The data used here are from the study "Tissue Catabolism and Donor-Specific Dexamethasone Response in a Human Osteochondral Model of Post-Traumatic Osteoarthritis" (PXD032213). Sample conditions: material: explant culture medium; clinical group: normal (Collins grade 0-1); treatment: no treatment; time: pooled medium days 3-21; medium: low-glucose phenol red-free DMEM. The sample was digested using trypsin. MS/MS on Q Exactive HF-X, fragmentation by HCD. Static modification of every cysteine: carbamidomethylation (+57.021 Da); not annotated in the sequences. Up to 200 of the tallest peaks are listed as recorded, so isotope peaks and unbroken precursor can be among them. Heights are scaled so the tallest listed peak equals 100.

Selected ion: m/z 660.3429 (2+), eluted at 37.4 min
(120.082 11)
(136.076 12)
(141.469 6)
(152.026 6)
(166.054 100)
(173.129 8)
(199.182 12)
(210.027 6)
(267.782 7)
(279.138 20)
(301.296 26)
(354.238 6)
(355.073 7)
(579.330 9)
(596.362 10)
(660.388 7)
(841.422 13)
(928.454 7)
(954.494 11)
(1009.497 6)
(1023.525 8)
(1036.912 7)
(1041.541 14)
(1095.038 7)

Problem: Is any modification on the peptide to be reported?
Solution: Yes (oxidation on M11).

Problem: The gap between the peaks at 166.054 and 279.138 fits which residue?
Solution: The spacing of 113.084 matches leucine or isoleucine (L/I), whose residue mass is 113.084.

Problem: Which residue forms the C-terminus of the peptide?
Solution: Methionine, symbol M.

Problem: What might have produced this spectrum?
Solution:
* ISQHLDFISIM(ox): very strong, 99%

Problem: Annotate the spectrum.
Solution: 166.054 = y1, 279.138 = y2, 1041.541 = b9, 841.422 = b7, 120.082 = imm. F, 579.330 = b5, 1023.525 = b9-H2O, 173.129 = a2

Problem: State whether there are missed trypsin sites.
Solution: Count: 0.